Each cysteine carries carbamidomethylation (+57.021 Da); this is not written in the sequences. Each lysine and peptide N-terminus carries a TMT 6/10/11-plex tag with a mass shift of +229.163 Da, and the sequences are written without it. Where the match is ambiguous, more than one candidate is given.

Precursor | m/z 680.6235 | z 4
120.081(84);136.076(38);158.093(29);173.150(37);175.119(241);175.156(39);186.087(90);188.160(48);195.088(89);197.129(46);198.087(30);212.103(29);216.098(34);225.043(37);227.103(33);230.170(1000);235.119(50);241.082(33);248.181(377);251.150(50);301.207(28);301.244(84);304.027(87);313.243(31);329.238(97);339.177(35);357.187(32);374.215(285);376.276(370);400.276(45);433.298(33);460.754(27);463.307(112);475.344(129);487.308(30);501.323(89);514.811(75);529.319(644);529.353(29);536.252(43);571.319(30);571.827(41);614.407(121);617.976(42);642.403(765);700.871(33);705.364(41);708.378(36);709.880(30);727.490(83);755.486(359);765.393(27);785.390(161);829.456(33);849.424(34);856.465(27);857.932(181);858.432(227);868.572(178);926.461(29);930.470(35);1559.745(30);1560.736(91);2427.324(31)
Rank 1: VAELILHGQEEEKPAQDQAR - high, 99%
Mods: only the fixed ones | Formula: C112[13C]8H197N31[15N]2O38 | Mass error: -2.1 ppm | Explained intensity: 69% | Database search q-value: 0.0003
Peak assignments: y1-NH3 (158.09), y1 (175.12), internal GQ (186.09), internal HG (195.09), tag ion (230.17), internal LH (251.15), a1 (301.24), b1 (329.24), y3-NH3 (357.19), y3 (374.22), b2 (400.28), internal EK (487.31), a3 (501.32), b3 (529.32), y8^2 (571.83), a4 (614.41), y14^3 (617.98), b4 (642.40), y10^2 (700.87), a5 (727.49), b5 (755.49), y11^2 (765.39), y7 (785.39), y13-NH3^2 (849.42), y13^2 (857.93), y13^2 isotope (858.43), b6 (868.57), y14^2 (926.46)

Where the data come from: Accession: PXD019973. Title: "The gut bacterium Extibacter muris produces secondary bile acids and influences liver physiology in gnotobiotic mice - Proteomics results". The sample under study is from Mus musculus. Sample conditions: material: liver. Proteins were digested with trypsin. Analysis was carried out on Q Exactive HF.